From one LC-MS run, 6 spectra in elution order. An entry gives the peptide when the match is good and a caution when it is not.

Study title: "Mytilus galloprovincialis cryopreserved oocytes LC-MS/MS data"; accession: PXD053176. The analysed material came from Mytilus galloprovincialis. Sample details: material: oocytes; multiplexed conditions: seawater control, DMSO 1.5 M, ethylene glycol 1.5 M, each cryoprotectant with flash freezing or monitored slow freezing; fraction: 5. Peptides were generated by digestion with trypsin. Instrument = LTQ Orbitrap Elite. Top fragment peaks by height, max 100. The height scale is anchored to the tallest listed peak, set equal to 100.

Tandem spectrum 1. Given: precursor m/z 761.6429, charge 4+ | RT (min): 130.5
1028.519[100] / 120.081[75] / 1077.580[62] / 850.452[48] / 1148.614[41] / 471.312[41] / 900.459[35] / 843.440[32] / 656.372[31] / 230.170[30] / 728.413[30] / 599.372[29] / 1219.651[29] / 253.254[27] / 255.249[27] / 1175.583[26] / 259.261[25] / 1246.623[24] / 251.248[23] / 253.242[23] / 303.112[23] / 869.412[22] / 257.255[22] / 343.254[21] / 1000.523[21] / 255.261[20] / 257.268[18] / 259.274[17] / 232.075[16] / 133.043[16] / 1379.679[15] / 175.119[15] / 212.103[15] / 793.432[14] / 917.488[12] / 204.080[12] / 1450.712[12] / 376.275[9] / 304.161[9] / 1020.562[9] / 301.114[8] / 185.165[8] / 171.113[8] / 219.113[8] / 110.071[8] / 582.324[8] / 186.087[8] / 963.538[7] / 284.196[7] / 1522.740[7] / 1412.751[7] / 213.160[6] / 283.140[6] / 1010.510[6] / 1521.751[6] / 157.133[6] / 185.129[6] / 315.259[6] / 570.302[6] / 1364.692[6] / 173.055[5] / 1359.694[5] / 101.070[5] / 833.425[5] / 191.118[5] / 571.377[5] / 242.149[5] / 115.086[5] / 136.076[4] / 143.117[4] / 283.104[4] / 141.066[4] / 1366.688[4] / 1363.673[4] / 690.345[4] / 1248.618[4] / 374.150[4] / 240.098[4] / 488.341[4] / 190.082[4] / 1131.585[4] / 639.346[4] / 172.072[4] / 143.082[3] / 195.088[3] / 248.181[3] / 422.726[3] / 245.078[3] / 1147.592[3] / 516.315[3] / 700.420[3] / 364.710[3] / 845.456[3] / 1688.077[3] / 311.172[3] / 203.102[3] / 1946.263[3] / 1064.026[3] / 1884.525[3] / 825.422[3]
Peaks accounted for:
175.12  y1+ +R
304.16  y2+ +E
516.32  y4+ +LV
343.25  b1+ +(tmt)-L
471.31  b2+ +Q
599.37  b3+ +Q
728.41  b4+ +E
843.44  b5+ +D
900.46  b6+ +G
1028.52  b7+ +Q
1175.58  b8+ +F
1246.62  b9+ +A
656.37  y6-CH4SO+
793.43  y7-CH4SO+
850.45  y8-CH4SO+
963.54  y9-CH4SO+
1020.56  y10-CH4SO+
1077.58  y11-CH4SO+
1148.61  y12-CH4SO+
1219.65  y13-CH4SO+
1379.68  y14-CH4SO+
1450.71  y15-CH4SO+
1521.75  y16-CH4SO+
1064.03  y21-NH3++
825.42  b5-H2O+
1010.51  b7-H2O+
315.26  a1+
571.38  a3+
700.42  a4+
1000.52  a7+
1147.59  a8+
186.09  AGG internal
242.15  VAA internal
284.20  ALV internal
301.11  DGQ internal
303.11  AAC(cam) internal
374.15  AAC(cam)A internal
101.07  imm(Q)
110.07  imm(H)
120.08  imm(F)
133.04  imm(C(cam))
230.17  cleaved tag
Matches:
#1 (tmt)-LQQEDGQFALVAAC(cam)AAGGIGHGM(ox)LVER 0.90
Modified residues: a TMT 6/10/11-plex tag on the N-terminus, carbamidomethylation on C14 and oxidation on M23
Chemical formula: C127[13C]4H212N37[15N]O41S2
Share of listed intensity explained: 64%
Residues the ladder does not order: L10-M23, L24-V25

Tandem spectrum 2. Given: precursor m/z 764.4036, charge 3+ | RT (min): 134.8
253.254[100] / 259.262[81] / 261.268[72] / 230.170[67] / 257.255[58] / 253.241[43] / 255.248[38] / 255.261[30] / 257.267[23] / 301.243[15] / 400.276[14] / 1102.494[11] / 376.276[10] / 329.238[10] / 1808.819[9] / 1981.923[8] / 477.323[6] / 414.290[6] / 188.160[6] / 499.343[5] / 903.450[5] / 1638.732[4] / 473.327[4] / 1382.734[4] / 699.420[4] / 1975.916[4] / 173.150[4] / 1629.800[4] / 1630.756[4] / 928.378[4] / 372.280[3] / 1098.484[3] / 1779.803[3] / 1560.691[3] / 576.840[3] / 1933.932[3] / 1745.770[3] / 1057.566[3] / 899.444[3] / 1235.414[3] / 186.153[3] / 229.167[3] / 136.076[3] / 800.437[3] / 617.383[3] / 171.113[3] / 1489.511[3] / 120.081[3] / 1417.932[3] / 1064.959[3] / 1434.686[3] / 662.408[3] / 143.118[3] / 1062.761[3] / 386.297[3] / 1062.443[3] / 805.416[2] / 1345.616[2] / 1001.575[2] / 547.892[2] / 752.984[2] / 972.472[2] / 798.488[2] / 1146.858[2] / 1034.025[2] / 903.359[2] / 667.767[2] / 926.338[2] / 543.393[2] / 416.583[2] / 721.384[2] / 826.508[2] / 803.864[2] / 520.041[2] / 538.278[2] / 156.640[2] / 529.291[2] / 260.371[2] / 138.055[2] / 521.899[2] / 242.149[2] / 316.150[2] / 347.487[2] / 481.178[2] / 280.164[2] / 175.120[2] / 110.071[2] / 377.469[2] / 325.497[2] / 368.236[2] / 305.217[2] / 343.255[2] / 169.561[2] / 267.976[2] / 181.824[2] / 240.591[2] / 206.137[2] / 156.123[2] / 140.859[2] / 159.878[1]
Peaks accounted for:
376.28  y1+ +K(tmt)
477.32  y2+ +T
1057.57  y7+
529.29  y7++
1382.73  y10+ +PLD
1629.80  y12+ +SC(cam)
329.24  b1+ +(tmt)-V
400.28  b2+ +A
499.34  b3+ +V
662.41  b4+ +Y
301.24  a1+
372.28  a2+
136.08  imm(Y)
230.17  cleaved tag
Matches:
#1 (tmt)-VAVYSC(cam)PLDSLQTETK(tmt), carrying a sodium ion in place of a proton (+21.982 Da) at an undetermined site 0.40

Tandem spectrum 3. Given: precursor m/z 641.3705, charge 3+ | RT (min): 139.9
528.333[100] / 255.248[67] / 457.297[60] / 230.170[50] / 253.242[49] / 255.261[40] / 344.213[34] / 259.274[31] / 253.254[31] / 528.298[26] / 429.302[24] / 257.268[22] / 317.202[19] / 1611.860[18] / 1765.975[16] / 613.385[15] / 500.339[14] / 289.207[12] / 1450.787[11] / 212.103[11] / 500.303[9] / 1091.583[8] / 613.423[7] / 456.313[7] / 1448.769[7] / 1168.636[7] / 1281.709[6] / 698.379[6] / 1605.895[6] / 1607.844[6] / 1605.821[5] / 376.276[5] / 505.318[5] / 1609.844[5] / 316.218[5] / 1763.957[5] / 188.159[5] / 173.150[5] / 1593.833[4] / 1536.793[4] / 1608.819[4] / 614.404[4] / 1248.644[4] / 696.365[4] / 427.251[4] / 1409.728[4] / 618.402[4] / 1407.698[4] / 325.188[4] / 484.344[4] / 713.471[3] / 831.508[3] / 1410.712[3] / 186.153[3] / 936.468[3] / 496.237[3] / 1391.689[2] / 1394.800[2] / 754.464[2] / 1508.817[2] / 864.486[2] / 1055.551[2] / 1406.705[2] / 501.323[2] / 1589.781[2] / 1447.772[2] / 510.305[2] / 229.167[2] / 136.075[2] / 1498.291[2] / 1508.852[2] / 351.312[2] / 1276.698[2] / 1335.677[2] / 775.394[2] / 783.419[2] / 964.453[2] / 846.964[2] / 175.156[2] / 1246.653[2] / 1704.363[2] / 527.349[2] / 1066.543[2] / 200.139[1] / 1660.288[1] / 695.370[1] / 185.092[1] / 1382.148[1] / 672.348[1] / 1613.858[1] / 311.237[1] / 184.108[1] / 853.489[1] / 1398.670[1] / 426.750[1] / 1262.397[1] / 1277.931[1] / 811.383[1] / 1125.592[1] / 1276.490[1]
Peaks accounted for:
376.28  y1+ +K(tmt)
505.32  y2+ +E
618.40  y3+ +I
831.51  y5+ +VN
1055.55  y7+ +SD(na)
1168.64  y8+ +L
1281.71  y9+ +I
1394.80  y10+ +I
1508.85  y11+ +N
1605.90  y12+ +P
317.20  b1+ +(tmt)-S
528.30  b3+ +PN
754.46  b5+ +II
1091.58  b8+ +LSD(na)
289.21  a1+
500.30  a3+
230.17  cleaved tag
Matches:
#1 (tmt)-SPNIILSDVNIEK(tmt) plus a sodium ion in place of a proton (+21.982 Da), site not determined 0.40

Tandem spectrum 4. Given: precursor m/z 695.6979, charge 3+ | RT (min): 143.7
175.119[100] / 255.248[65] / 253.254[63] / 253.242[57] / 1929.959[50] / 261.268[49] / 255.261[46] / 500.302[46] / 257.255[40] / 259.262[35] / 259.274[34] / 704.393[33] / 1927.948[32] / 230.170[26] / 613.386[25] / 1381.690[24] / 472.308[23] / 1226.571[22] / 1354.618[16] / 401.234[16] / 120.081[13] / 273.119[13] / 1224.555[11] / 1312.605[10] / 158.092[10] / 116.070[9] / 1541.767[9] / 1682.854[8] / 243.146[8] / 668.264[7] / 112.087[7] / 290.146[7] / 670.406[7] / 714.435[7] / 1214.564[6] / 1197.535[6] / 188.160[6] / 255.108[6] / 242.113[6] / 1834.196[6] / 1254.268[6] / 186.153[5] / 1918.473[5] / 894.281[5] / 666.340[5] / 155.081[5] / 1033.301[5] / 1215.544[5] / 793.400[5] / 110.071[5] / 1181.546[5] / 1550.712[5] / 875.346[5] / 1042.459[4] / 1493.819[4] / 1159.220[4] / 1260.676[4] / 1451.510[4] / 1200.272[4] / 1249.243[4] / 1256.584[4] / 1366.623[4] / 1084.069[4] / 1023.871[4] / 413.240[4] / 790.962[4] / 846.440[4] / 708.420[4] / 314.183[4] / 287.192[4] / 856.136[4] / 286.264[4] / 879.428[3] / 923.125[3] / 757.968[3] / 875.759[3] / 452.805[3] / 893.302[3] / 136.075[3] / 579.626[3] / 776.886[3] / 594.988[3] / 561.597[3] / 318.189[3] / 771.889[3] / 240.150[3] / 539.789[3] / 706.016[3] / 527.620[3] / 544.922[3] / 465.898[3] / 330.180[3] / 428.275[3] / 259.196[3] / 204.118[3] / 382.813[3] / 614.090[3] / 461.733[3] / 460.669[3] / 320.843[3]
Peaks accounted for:
175.12  y1+ +R
290.15  y2+ +D
704.39  y6+
793.40  y15++
287.19  b1+ +(tmt)-G
401.23  b3+ +GG
500.30  b4+ +V
613.39  b5+ +L
714.44  b6+ +T
1381.69  b13+
1682.85  b16+ +TSL
158.09  y1-NH3+
273.12  y2-NH3+
1256.58  y12-H2O+
1354.62  y13-NH3+
259.20  a1+
472.31  a4+
242.11  PGS internal
112.09  imm(R-NH3)
120.08  imm(F)
230.17  cleaved tag
Matches:
#1 (tmt)-GGGVLTPGSAFADTSLIDR with a sodium ion in place of a proton (+21.982 Da) (unlocalised) 0.90

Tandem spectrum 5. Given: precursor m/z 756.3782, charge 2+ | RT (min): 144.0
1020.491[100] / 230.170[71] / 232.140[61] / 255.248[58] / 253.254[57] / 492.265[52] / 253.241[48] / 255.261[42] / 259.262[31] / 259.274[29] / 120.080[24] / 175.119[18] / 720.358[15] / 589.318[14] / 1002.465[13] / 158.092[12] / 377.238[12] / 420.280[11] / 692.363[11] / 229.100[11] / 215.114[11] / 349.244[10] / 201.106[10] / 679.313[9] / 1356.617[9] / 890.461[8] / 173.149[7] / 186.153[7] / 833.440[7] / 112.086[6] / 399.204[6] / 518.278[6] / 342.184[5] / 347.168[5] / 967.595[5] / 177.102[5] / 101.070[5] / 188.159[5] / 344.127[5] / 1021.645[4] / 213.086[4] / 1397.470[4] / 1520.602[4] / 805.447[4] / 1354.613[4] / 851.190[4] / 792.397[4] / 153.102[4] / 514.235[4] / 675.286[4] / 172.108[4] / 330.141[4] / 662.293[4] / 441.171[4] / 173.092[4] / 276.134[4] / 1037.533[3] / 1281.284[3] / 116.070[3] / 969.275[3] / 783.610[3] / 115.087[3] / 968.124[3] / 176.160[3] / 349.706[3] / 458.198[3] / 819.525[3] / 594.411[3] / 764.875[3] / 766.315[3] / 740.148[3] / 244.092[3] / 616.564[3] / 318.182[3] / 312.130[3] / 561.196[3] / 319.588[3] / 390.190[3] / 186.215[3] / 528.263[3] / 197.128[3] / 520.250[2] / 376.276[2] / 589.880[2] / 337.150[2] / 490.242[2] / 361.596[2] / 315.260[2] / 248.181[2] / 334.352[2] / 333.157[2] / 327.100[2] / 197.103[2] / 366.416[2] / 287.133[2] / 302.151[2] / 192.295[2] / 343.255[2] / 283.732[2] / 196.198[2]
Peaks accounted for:
175.12  y1+ +R
232.14  y2+ +G
347.17  y3+ +N(deam)
679.31  y6+ +GFQ
792.40  y7+ +L
1020.49  y9+ +PM
377.24  b1+ +(tmt)-F
492.27  b2+ +D
589.32  b3+ +P
720.36  b4+ +M
833.44  b5+ +L
890.46  b6+ +G
1037.53  b7+ +F
158.09  y1-NH3+
215.11  y2-NH3+
330.14  y3-NH3+
458.20  y4-NH3+
662.29  y6-NH3+
349.24  a1+
692.36  a4+
805.45  a5+
302.15  MLG internal
318.18  LGF internal
333.16  GFQ internal
342.18  PML internal
344.13  DPM internal
399.20  PMLG internal
101.07  imm(Q)
112.09  imm(R-NH3)
120.08  imm(F)
230.17  cleaved tag
Matches:
#1 (tmt)-FDPMLGFQN(deam)GR 0.99
Modified residues: a TMT 6/10/11-plex tag on the N-terminus and deamidation on N9
Chemical formula: C65[13C]4H103N16[15N]O19S
Share of listed intensity explained: 49%
Residues the ladder does not order: none

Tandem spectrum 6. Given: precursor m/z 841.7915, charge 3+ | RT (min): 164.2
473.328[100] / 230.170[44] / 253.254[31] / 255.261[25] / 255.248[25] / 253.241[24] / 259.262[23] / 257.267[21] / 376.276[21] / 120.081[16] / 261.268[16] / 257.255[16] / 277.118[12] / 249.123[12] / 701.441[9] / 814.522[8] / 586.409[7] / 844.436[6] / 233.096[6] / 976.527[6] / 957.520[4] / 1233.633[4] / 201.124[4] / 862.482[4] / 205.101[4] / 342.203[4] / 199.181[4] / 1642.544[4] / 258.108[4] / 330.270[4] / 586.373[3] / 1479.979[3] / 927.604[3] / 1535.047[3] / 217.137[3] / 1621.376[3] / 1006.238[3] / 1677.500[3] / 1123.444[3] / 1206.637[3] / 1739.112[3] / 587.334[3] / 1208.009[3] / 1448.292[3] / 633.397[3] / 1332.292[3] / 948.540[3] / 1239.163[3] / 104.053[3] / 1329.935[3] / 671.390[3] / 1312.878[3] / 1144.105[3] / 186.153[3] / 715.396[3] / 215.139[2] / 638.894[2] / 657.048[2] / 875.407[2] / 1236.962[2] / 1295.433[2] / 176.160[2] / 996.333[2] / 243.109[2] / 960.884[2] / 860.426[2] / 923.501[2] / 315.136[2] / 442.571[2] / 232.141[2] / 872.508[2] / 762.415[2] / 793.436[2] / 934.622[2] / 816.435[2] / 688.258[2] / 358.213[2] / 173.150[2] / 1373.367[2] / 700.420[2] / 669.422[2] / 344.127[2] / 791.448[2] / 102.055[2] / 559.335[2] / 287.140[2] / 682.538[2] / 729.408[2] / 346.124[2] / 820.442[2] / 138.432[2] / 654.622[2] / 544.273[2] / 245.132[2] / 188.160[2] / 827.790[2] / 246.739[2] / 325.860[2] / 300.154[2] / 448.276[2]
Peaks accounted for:
376.28  y1+ +K(tmt)
473.33  y2+ +P
586.41  y3+ +I
701.44  y4+ +D
814.52  y5+ +L
927.60  y6+ +L
277.12  b2+ +FE
862.48  b5+ +LDK(tmt)
976.53  b6+ +N
1233.63  b8+ +QE
249.12  a2+
948.54  a6+
342.20  LLD internal
358.21  MLL internal
586.37  LDK(tmt) internal
587.33  DK(tmt)N internal
700.42  LDK(tmt)N internal
715.40  DK(tmt)NQ internal
729.41  K(tmt)NQE internal
102.06  imm(E)
104.05  imm(M)
120.08  imm(F)
230.17  cleaved tag
Matches:
#1 FELDK(tmt)NQEMTMLLDIPK(tmt) 0.99
Modified residues: a TMT 6/10/11-plex tag on K5 and a TMT 6/10/11-plex tag on K17
Chemical formula: C107[13C]8H189N23[15N]2O33S2
Share of listed intensity explained: 43%
Residues the ladder does not order: F1-E2, L3-K5, Q7-E8, M9-M11